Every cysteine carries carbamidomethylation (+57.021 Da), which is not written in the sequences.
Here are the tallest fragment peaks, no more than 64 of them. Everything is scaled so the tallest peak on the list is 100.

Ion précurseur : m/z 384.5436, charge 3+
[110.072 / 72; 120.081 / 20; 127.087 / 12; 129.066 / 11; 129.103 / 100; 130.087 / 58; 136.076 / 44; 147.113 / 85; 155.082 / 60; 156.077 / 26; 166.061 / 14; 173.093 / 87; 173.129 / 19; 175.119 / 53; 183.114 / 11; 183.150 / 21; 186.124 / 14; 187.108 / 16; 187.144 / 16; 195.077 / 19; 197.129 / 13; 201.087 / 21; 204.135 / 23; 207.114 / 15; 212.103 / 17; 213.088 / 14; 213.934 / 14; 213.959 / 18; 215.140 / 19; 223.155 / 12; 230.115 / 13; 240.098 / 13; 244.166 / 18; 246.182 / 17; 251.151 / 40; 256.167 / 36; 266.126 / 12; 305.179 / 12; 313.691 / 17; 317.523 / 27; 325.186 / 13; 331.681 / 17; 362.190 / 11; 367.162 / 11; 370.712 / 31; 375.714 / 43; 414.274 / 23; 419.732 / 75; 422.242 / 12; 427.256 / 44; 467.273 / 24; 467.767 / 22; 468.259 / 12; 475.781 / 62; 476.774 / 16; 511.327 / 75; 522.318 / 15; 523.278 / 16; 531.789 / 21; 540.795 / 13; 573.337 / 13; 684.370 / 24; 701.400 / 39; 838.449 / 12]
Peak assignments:
ion	m/z
y1	147.113
y2	246.182
y5	573.337
y6	701.400
y7	838.449
y7^2+	419.732
y9^2+	540.795
b2	201.087
y1-H2O	129.103
y1-NH3	130.087
y6-NH3	684.370
y9-H2O^2+	531.789
a2	173.093
Imm-H	110.072
Matches: {"AELHQNVNVK": "99%"}
Modified residues: none
Precursor error: -0.4 ppm
Matched intensity: 36%
Backbone bonds with an ion: 7 of 9
Protein match: Vacuolar protein sorting-associated protein 35 (vps35, Q6ZM34)
Protein positions: 322-331
Termini: one end was not made by the enzyme

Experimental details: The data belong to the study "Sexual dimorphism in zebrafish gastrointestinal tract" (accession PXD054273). The sample originates from Danio rerio. The sample: material: gastrointestinal tract. Digestion enzyme: trypsin. Fragment spectra were generated by HCD and measured on Q Exactive HF.